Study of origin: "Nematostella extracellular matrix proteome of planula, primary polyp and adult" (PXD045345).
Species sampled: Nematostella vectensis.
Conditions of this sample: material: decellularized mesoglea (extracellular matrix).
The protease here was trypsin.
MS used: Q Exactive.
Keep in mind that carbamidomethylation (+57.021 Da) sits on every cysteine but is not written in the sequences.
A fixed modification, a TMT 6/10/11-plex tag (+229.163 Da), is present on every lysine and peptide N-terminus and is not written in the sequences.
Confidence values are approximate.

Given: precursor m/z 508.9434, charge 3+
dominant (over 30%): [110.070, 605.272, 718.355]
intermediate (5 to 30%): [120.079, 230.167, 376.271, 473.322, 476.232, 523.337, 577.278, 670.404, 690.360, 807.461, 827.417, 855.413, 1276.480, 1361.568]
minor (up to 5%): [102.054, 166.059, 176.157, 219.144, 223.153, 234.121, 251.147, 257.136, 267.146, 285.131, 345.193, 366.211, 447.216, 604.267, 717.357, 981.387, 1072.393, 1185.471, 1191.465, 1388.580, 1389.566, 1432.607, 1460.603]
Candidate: DMELHFFK, probability 99%
Molecular formula: C66[13C]8H111N13[15N]2O17S; Monoisotopic mass: 1523.8212 Da; Precursor error: -8.4 ppm; Matched intensity: 83%; Bonds covered: 7 of 7; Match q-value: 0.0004; From protein: Spectrin beta chain (NEMVEDRAFT_v1g165235, A7S1C0)
Matched peaks:
102.05 → immonium E
110.07 → immonium H
120.08 → immonium F
223.15 → internal LH-CO
230.17 → intact tag
251.15 → internal LH
257.14 → internal HF-CO
285.13 → internal HF
345.19 → b1
376.27 → y1
476.23 → b2
523.34 → y2
577.28 → a3
605.27 → b3
670.40 → y3
690.36 → a4
718.36 → b4
807.46 → y4
827.42 → a5
855.41 → b5